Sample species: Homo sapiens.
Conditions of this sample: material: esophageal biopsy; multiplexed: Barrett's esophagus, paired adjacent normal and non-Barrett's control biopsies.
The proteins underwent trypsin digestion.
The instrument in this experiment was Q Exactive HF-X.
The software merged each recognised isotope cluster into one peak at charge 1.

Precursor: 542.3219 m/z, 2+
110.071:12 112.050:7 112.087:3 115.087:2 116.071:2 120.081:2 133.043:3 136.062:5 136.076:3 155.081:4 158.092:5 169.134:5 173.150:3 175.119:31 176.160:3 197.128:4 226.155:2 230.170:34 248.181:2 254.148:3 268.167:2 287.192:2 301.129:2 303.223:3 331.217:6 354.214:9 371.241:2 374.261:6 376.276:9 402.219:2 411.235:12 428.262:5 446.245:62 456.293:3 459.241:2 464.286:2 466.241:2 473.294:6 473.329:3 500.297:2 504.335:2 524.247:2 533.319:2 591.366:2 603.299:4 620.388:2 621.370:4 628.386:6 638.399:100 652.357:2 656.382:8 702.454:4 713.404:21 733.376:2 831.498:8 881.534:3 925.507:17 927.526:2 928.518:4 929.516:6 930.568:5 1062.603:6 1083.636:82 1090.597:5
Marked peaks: 175.119: y1 +R | 371.241: y3 +PV | 428.262: y4 +G | 638.399: y6 +PL | 331.217: b1 +[TMT6plex]-T | 446.245: b2 +D | 656.382: b4 +PL | 713.404: b5 +G | 158.092: y1-NH3 | 354.214: y3-NH3 | 411.235: y4-NH3 | 621.370: y6-NH3 | 303.223: a1 | 628.386: a4 | 533.319: prec-H2O^2+ | 1083.636: prec | 155.081: internal GP | 169.134: internal PV-CO | 197.128: internal PV | 254.148: internal GPV | 268.167: internal PLG | 464.286: internal PLGPV | 112.087: imm(R-NH3) | 230.170: cleaved tag
Best candidate: [TMT6plex]-TDPLGPVR
Confidence: 95%
Modifications: a TMT 6/10/11-plex tag on the N-terminus
Formula: C45[13C]4H83N12[15N]O14
Precursor mass error: +0.5 ppm
Bonds covered: 5 of 7
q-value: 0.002
Organism: Homo sapiens
Precursor neutral mass: 1082.629 Da
Order not shown by the fragments: P3-L4, P6-V7